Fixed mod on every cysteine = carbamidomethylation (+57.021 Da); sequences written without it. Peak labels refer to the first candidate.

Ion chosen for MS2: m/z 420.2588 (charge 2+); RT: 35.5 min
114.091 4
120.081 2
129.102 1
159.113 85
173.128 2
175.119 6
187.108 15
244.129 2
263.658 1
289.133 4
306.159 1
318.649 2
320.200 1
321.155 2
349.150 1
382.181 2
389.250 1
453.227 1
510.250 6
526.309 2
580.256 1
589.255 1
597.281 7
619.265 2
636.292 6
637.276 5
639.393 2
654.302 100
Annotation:
- y1, 175.119
- y3, 389.250
- y4, 526.309
- y4^2+, 263.658
- y5, 639.393
- y5^2+, 320.200
- a2, 173.128
Top hit: SLIHLTR (fairly high)
Mods: none
Precursor error: +0.7 ppm
Explained intensity: 6%
Bonds covered: 4 of 6
Organism: Phaffia rhodozyma
Measured neutral mass: 838.503 Da
Order taken from the database: S1-L2, L5-T6
Probable co-eluting peptide: SVGSGFMR [z=2] - b2 187.108, b3 244.129, y2 306.159, y3 453.227, y4 510.250, y5 597.281, y6 654.302

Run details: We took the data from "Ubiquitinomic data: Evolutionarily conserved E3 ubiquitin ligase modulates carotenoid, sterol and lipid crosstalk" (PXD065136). The sample was taken from Phaffia rhodozyma. Experimental condition: strain: CBS 6938; material: cells; time: 12 h culture; extract: K-ε-GG ubiquitin remnant peptide enrichment. Digestion was done with trypsin. Fragmentation: HCD; instrument: Q Exactive HF-X.